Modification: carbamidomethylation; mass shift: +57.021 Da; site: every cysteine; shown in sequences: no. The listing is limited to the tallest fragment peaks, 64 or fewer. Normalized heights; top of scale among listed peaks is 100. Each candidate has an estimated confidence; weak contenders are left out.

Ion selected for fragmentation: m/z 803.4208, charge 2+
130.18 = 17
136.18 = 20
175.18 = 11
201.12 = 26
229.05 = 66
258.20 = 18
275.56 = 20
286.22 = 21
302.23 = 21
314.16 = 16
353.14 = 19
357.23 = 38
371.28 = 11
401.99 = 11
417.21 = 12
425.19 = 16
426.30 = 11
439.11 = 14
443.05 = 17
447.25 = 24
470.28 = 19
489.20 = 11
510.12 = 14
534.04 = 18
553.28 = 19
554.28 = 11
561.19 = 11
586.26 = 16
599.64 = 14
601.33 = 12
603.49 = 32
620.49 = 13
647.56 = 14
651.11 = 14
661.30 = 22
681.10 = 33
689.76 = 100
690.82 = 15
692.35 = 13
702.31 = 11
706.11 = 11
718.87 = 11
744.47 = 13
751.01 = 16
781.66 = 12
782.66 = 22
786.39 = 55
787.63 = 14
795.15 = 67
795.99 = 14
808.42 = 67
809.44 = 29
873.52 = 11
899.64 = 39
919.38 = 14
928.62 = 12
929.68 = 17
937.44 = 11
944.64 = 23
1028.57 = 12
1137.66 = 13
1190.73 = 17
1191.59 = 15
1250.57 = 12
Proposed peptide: VEGLYVNLDRGTGGR, probability 90%
Chemical formula: C68H112N22O23 | Calculated mass: 1604.8271 Da | Precursor error: -0.0 ppm | Matched intensity: 27% | Bond coverage: 6 of 14 | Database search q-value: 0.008 | Measured neutral mass: 1604.827 Da | Order not shown by the fragments: V1-E2, L4-V6, N7-D9, G11-G14
Fragment ions: 136.18 = imm(Y), 175.18 = y1, 201.12 = a2, 229.05 = b2, 258.20 = a3, 286.22 = b3, 371.28 = a4, 447.25 = y5, 586.26 = y6-NH3, 603.49 = y6, 661.30 = b6, 689.76 = y13++

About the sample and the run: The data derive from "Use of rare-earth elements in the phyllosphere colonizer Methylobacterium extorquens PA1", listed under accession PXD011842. Sample: Methylorubrum extorquens PA1. Sample details: strain: PA1; material: bacterial cells. Cleaved with trypsin. MS2 spectra: HCD, acquired on Orbitrap Fusion. Fragments were measured at unit resolution, so match them within 0.5 m/z.